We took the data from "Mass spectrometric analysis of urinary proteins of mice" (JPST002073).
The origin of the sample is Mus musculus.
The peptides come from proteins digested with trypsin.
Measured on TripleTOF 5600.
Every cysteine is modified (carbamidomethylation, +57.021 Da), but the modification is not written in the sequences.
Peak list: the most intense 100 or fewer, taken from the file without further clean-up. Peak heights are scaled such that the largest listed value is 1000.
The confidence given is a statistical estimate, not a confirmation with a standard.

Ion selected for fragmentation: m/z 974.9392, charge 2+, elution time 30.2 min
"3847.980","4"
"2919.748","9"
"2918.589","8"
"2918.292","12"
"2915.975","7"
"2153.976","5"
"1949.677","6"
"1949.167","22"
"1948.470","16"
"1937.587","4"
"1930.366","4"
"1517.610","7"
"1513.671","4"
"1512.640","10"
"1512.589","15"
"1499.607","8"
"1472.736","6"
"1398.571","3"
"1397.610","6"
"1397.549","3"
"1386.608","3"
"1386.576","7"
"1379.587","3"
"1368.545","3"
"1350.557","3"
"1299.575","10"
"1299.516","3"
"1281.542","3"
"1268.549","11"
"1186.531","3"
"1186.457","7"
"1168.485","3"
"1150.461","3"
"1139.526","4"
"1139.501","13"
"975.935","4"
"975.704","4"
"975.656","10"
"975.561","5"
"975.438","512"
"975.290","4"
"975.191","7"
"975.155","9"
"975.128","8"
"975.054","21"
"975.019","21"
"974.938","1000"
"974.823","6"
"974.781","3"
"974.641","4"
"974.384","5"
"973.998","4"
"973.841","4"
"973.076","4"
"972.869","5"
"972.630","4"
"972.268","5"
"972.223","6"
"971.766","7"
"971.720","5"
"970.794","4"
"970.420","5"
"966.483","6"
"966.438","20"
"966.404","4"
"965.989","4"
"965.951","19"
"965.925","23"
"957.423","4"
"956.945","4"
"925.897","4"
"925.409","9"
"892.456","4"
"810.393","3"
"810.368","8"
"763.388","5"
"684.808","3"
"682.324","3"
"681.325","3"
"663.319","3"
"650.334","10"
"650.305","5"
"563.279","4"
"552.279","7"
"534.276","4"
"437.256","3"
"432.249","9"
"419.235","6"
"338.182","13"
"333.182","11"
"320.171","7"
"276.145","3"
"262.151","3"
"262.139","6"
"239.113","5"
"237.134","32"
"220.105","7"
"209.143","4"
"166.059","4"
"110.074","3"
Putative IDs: {"VHTVDEECSELSMVADK": "confident, 99%"}
Elemental formula: C79H129N21O32S2 | Monoisotopic mass: 1947.8554 Da | Matched intensity: 57% | Bond coverage: 14 of 16 | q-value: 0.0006 | Protein match: Major urinary protein 7 (Mup7, L7MUC7) | Protein positions: 74-90 | Measured neutral mass: 1947.864 Da | Stretches of unproven order: C8-S9, D16-K17
Fragment matches:
- imm H, 110.074
- a2, 209.143
- b2, 237.134
- internal HT, 239.113
- y2, 262.139
- b3-H2O, 320.171
- y3, 333.182
- b3, 338.182
- b4-H2O, 419.235
- y4, 432.249
- b4, 437.256
- b5-H2O, 534.276
- b5, 552.279
- y5, 563.279
- b6-H2O, 663.319
- b6, 681.325
- b7, 810.368
- y8, 892.456
- y16²⁺, 925.409
- precursor-H2O²⁺, 965.925
- precursor-NH3²⁺, 966.404
- precursor²⁺, 974.938
- y10, 1139.501
- b10, 1186.457
- y11, 1268.549
- b11-H2O, 1281.542
- b11, 1299.575
- y12-H2O, 1379.587
- b12, 1386.576
- y12, 1397.610
- b13-H2O, 1499.607
- y13, 1512.640
- b13, 1517.610